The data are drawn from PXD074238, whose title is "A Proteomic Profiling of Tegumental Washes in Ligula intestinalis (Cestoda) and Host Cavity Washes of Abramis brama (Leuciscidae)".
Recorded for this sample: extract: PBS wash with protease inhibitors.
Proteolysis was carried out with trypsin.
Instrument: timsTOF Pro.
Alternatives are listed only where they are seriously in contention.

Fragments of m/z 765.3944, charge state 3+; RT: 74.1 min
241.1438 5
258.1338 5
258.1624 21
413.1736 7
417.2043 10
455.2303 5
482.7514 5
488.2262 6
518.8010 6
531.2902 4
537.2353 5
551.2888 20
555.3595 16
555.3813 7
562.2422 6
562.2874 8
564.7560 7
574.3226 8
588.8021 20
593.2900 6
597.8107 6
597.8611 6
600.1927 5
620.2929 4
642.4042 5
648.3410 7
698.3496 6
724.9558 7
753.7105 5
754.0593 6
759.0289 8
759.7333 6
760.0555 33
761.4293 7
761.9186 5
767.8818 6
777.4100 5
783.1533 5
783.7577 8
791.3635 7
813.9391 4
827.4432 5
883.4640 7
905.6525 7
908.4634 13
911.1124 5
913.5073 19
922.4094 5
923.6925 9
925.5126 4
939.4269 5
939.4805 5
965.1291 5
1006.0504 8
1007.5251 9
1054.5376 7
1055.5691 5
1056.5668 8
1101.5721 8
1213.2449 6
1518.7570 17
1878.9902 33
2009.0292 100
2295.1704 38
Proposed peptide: WVMLENVHLAPGWLMQLEK
Confidence: good
Alternatives: none in contention
Mods: none | Formula: C107H164N26O26S2 | Matched intensity: 30% | Bond coverage: 5 of 18 | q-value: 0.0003 | Observed mass: 2293.161 Da | Stretches of unproven order: M3-A10, P11-W13, M15-K19
Interpreted peaks: y5 at 648.34, y6 at 761.43, y9 at 1101.57, y9²⁺ at 551.29, y17 at 2009.03, y18²⁺ at 1054.54, b10-NH3²⁺ at 588.80, a2 at 258.16, precursor-NH3³⁺ at 759.73